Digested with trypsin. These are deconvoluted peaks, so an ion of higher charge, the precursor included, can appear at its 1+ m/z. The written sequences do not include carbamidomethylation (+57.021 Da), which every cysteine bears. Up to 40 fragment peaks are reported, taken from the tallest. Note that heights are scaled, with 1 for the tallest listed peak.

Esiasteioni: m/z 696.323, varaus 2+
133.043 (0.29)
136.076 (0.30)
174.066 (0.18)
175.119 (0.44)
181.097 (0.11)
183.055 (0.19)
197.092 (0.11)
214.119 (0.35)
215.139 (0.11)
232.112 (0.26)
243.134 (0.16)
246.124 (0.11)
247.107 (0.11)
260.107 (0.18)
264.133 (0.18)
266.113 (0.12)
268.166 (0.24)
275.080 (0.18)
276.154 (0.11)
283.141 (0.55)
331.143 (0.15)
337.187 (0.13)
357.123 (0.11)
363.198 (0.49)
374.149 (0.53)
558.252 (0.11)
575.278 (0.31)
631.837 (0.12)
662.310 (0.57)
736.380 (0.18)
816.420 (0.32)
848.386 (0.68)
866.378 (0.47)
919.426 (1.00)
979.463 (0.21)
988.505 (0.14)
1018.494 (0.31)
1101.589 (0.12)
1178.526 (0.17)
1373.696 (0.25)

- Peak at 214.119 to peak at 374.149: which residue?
  The distance between the peaks is 160.030, which fits the residue mass of cysteine (C) with carbamidomethylation, 160.031.

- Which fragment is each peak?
  175.119 (y1), 363.198 (y3), 575.278 (y5), 662.310 (y6), 848.386 (y7), 919.426 (y8), 1018.494 (y9), 1178.526 (y10), 214.119 (b2), 374.149 (b3), 558.252 (y5-NH3), 197.092 (b2-NH3), 357.123 (b3-NH3), 232.112 (internal CV-CO), 260.107 (internal CV), 275.080 (internal NC), 331.143 (internal CVA), 133.043 (imm. C(cam))

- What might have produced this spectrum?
  VNCVAWSPDSTR 99%

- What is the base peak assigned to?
  The ion observed at m/z 919.426 is y8. It represents the last 8 residues (AWSPDSTR), charge 1+.